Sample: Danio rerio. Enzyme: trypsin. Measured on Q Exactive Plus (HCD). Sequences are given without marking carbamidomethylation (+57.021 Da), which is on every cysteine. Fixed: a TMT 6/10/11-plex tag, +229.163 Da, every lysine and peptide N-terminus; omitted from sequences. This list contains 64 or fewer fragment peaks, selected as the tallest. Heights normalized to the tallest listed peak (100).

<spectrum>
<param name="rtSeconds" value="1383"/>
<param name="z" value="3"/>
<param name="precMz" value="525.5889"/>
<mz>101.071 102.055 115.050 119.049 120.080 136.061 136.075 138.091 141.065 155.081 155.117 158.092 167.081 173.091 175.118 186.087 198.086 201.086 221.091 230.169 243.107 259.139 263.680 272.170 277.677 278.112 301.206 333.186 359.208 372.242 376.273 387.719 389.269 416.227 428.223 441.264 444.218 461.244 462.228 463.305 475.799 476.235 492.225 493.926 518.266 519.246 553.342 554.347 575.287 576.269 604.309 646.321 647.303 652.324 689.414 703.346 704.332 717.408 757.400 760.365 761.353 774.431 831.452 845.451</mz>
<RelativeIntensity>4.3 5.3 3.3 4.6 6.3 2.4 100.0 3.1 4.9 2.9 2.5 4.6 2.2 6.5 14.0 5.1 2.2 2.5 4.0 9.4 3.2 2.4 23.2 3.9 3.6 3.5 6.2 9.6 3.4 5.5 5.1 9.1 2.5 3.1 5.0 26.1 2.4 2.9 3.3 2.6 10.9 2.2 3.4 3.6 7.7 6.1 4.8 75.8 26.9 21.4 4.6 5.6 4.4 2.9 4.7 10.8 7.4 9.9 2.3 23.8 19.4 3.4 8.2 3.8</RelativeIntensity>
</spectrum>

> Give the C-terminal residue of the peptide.
R, that is, arginine.

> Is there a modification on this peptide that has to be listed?
Yes. Modification(s): phosphorylation on S3.

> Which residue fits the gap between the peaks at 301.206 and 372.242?
The distance between the peaks is 71.036, which fits the residue mass of alanine (A), 71.037.

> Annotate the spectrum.
101.071  immonium Q
115.050  int(GG)
136.075  immonium Y
158.092  y1-NH3
175.118  y1
186.087  int(GQ)
221.091  int(YG)
230.169  whole tag
243.107  int(GGQ)
259.139  y2-NH3
278.112  int(YGG)
301.206  b1
333.186  y3
372.242  b2
441.264  b3-H3PO4
444.218  y4-NH3
461.244  y4
518.266  y5
554.347  b4-H3PO4
575.287  y6
646.321  y7
652.324  b4
703.346  y8
717.408  b5-H3PO4
760.365  y9
774.431  b6-H3PO4
831.452  b7-H3PO4

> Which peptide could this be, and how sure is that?
1) AAS(+79.97)IYGGAGGQGTR (confidence 0.99)